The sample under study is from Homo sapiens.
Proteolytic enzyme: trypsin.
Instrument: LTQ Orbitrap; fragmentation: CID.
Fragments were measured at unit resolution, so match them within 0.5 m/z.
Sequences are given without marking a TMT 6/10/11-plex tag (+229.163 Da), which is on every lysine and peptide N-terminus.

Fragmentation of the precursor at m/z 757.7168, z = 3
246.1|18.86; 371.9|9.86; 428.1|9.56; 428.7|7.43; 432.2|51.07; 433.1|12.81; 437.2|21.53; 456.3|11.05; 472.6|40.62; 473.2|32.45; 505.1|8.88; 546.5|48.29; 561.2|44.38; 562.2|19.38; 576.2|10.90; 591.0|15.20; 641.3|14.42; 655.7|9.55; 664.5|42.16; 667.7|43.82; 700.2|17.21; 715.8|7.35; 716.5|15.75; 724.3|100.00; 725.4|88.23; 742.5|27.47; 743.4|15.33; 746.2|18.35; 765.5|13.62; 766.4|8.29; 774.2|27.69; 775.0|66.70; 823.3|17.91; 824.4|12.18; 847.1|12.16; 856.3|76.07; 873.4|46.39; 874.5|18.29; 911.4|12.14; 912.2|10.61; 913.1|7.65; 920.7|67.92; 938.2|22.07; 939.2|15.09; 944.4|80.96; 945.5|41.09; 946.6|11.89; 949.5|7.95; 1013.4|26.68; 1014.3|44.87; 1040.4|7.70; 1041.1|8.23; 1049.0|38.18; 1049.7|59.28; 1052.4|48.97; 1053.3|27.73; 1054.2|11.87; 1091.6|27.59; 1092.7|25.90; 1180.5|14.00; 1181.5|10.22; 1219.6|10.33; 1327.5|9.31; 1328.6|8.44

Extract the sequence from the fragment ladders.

Precursor m/z 757.7168, charge 3+, neutral mass 2270.129 Da.

y-ion ladder, read starting at the C-terminus, from H2O plus a proton (19.018):
y2 246.1: +227.1 = a gap that may be A + R, or L/I + N, or Q + V (this step gives no order)
y3 432.2: +186.1 = W
y4 561.2: +129.0 = E
y5 724.3: +163.1 = Y
y6 823.3: +99.0 = V
y7 938.2: +114.9 = D
y8 1052.4: +114.2 = N
y9 1180.5: +128.1 = Q
y10 1327.5: +147.0 = F
Remaining mass between the last y ion and MH+: 943.6 = a mass that would fit K(+229.16) + K(+229.16), after taking off the terminal +229.16

b series, N-terminal residue first, counted from a proton (1.007):
b2 456.3: +455.3 = a gap that may be E + P, or L/I + L/I, after taking off the terminal +229.16 (this step gives no order)
b4 641.3: +185.0 = a gap that may be A + N, or G + Q (this step gives no order)
b5 742.5: +101.2 = T
b6 873.4: +130.9 = M
b7 944.4: +71.0 = A
b8 1091.6: +147.2 = F
b9 1219.6: +128.0 = Q

Together the steps give <455.3><185.0>TMAFQNDVYEW<227.1>, with each open stretch written as its mass.

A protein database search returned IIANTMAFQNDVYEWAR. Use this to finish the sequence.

455.3 Da is [TMT6plex]-II, whose residues add up to 455.331.
185.0 Da is AN, whose residues add up to 185.080.
227.1 Da is AR, whose residues add up to 227.138.
Whole peptide: calculated 2270.136 Da, measured 2270.129.

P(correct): 0.99
Annotation:
246.1,y2
371.9,b5++
432.2,y3
433.1,y3 13C
456.3,b2
546.5,b8++
561.2,y4
562.2,y4 13C
591.0,y9++
641.3,b4
664.5,y10++
667.7,b10++
700.2,y11++
715.8,b11-H2O++
724.3,y5
742.5,b5
743.4,b5 13C
765.5,y12++ or b12-H2O++
823.3,y6
824.4,y6 13C
847.1,b13-H2O++
856.3,b13++
873.4,b6
874.5,b6 13C
911.4,b14-H2O++
920.7,b14++
938.2,y7
939.2,y7 13C
944.4,b7
945.5,b7 13C
1013.4,b15++
1049.0,b16++
1052.4,y8
1053.3,y8 13C
1091.6,b8
1180.5,y9
1181.5,y9 13C
1219.6,b9
1327.5,y10
1328.6,y10 13C